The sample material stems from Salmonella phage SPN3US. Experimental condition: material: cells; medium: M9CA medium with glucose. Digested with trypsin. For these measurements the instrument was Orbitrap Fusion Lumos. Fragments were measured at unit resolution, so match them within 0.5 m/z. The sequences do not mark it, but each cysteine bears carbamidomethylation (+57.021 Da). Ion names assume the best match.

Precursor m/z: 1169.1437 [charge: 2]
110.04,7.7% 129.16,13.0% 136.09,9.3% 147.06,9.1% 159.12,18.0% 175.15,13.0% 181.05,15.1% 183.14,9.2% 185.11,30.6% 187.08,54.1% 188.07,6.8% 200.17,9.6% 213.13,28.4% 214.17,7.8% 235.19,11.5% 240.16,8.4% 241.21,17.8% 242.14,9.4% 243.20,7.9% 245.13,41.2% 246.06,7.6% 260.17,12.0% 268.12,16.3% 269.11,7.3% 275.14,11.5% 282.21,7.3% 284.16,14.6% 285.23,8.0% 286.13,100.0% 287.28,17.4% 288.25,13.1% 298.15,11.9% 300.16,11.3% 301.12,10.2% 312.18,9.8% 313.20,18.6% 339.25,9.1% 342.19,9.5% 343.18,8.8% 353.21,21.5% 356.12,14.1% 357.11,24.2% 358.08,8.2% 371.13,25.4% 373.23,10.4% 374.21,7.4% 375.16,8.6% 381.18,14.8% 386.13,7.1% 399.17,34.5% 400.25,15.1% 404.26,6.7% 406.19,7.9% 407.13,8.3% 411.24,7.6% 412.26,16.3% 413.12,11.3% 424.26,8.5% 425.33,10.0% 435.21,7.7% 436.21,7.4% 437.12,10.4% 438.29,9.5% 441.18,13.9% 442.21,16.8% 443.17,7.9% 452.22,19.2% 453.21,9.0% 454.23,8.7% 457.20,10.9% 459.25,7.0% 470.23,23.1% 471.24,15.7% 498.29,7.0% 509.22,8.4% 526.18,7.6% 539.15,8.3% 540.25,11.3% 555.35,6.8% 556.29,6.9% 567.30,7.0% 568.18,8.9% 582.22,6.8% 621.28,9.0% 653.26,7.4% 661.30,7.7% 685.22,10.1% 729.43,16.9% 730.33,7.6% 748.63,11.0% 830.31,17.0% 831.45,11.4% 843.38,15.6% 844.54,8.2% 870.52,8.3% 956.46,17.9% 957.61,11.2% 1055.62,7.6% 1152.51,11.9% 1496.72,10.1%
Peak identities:
ion	m/z
y1	147.06
a2	159.12
b2	187.08
y2	260.17
b3-H2O	268.12
b3	286.13
a4	371.13
y3	373.23
b4-H2O	381.18
b4	399.17
a5	442.21
b5-H2O	452.22
b5	470.23
y7	729.43
y7 M+1	730.33
y14^2	748.63
y8	843.38
y8 M+1	844.54
y16^2	870.52
y9	956.46
y9 M+1	957.61
y10	1055.62
Plausible peptides:
#1 SVVLAQPM(ox)PDVEVLNGGLEILK, probability 0.99
Mods: oxidation on M8
Formula: C104H177N25O33S
Mass error: +2.9 ppm
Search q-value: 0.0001
Measured neutral mass: 2336.273 Da